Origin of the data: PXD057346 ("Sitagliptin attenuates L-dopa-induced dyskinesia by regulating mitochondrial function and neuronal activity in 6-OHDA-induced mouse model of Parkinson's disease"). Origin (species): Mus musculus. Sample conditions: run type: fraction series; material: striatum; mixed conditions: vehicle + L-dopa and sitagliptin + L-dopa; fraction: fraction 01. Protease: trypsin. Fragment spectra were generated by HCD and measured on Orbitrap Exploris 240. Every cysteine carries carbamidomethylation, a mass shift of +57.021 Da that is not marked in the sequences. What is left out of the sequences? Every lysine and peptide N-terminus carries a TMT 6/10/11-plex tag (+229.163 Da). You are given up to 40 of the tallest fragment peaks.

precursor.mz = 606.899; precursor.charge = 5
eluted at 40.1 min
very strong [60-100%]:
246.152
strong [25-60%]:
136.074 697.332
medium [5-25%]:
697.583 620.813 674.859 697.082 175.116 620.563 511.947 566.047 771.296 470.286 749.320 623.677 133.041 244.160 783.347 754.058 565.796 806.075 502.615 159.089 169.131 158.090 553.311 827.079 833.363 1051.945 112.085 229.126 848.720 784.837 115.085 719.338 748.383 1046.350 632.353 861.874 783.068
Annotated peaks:
175.116 → y1 +R
246.152 → y2 +A
771.296 → y6
1046.350 → y8 +CD
749.320 → y12++
784.837 → y13++ +A
833.363 → y14++ +P
861.874 → y15++ +G
783.347 → y20+++
848.720 → y22+++ +PV
244.160 → b2++ +TR
511.947 → b12+++
754.058 → b18+++
783.068 → b19+++ +S
158.090 → y1-NH3
229.126 → y2-NH3
470.286 → b2-NH3
553.311 → b8-NH3++
674.859 → b10-NH3++
112.085 → imm R-NH3
133.041 → imm C(cam)
136.074 → imm Y
159.089 → imm W
Hits:
#1 TRPVPERGWGPAPVRVCDSCYDAR, probability 90%
Theoretical neutral mass: 3029.4915 Da
Cleavages seen: 11 of 23
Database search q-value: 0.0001
Residues the ladder does not order: T1-R2, P3-V4, P5-W9, P13-V16, C17-D18, C20-D22